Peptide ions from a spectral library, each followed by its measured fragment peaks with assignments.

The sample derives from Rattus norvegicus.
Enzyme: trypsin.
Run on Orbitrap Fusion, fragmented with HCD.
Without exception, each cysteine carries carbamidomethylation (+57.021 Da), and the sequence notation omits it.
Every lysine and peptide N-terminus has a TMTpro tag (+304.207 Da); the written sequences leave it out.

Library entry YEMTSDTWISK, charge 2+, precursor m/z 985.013
1) 159.092 | 180 immonium W
2) 173.497 | 135
3) 173.502 | 236
4) 175.119 | 66
5) 179.170 | 68
6) 230.170 | 563
7) 232.177 | 89
8) 233.180 | 246
9) 305.214 | 446 cleaved tag
10) 388.288 | 153
11) 440.283 | 298 a1
12) 451.320 | 609 y1
13) 468.277 | 558 b1
14) 538.352 | 1000 y2
15) 569.326 | 101 a2
16) 597.320 | 577 b2
17) 651.436 | 339 y3
18) 728.360 | 274 b3
19) 829.408 | 189 b4
20) 837.514 | 154 y4
21) 916.440 | 73 b5
22) 938.562 | 163 y5
23) 939.565 | 186 y5 13C
24) 976.510 | 65 prec-NH3++
25) 1031.467 | 392 b6
26) 1054.591 | 71
27) 1114.504 | 108 b7-H2O
28) 1132.514 | 216 b7
29) 1133.516 | 260 b7 13C
30) 1141.626 | 115
31) 1242.670 | 78
32) 1290.597 | 72 a8
33) 1291.600 | 156
34) 1301.583 | 74
35) 1318.599 | 69 b8
36) 1319.596 | 167
37) 1432.679 | 165
38) 1809.883 | 95
39) 1812.898 | 80
40) 1813.901 | 136
Probability: 99%

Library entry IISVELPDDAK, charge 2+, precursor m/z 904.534
1) 173.501 | 75
2) 229.154 | 243
3) 230.170 | 305
4) 233.180 | 127
5) 305.214 | 418 cleaved tag
6) 388.288 | 86
7) 390.303 | 412 a1
8) 404.283 | 53
9) 418.298 | 1000 b1
10) 429.234 | 71 ISVE internal
11) 434.257 | 62
12) 451.320 | 358 y1
13) 503.387 | 51 a2
14) 522.357 | 484 y2
15) 531.382 | 396 b2
16) 547.341 | 90
17) 600.404 | 106 b3-H2O
18) 618.379 | 56
19) 618.414 | 396 b3
20) 637.384 | 267 y3
21) 646.409 | 92
22) 689.487 | 74 a4
23) 695.404 | 75
24) 698.829 | 74
25) 699.472 | 114 b4-H2O
26) 717.482 | 184 b4
27) 789.478 | 76
28) 818.531 | 76 a5
29) 846.525 | 611 b5
30) 849.463 | 780 y5
31) 876.511 | 48
32) 959.609 | 292 b6
33) 962.547 | 165 y6
34) 1091.589 | 119 y7
35) 1277.689 | 100 y9
36) 1286.715 | 59 b9
37) 1390.774 | 73 y10
38) 1647.932 | 57
39) 1650.941 | 51
40) 1652.948 | 69
Probability: 99%